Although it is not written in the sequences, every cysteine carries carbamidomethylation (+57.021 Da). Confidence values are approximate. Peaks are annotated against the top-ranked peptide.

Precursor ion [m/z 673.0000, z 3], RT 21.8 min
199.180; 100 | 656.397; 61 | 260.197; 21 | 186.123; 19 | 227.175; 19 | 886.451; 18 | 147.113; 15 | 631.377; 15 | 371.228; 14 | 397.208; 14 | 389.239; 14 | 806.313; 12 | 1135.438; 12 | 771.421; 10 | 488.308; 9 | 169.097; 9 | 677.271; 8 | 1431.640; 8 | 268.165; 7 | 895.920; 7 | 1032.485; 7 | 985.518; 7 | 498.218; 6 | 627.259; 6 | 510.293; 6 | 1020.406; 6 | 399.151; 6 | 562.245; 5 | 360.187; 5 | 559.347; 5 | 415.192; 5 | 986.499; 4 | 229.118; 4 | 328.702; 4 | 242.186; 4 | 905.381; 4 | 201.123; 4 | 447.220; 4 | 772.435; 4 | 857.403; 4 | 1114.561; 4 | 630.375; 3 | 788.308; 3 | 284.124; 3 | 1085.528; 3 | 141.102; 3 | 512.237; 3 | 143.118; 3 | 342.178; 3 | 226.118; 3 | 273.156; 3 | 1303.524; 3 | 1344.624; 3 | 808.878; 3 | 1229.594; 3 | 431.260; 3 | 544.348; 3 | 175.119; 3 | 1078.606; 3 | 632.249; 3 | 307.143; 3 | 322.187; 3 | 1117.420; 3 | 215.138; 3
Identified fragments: y1 = 147.113; y2 = 260.197; y3 = 389.239; y4 = 488.308; y5 = 559.347; y6 = 656.397; y6^2 = 328.702; y7 = 771.421; y8 = 886.451; y9 = 985.518; y10 = 1114.561; y11 = 1229.594; y12 = 1344.624; y13 = 1431.640; y15^2 = 808.878; y17^2 = 895.920; b2 = 227.175; b10 = 1032.485; y2-H2O = 242.186; y3-H2O = 371.228; a2 = 199.180; int PA-CO = 141.102; int PA = 169.097; int GK = 186.123; int IS = 201.123; int EV = 229.118; int PAV = 268.165; int SGK = 273.156; int DPA = 284.124; int SSGK = 360.187; int PAVE = 397.208; int DDPA = 399.151; int PAVEL = 510.293
Suggested sequence: LISSGKSDDEVDDPAVELK - probable, 90%
Molecular formula: C85H141N21O35; From protein: Collagen alpha-3(VI) chain (COL6A3, P12111); Position in protein: 1342-1360; Residues whose order the peaks leave open: G5-K6

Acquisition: The sample was obtained from Homo sapiens. Conditions of this sample: material: lung tissue; clinical group: lung squamous cell carcinoma tumor; method: label-free LC-MS/MS, Q Exactive, basic reversed-phase fractionation; fraction: bRPLC fraction 01. Ion dissociation was performed by HCD.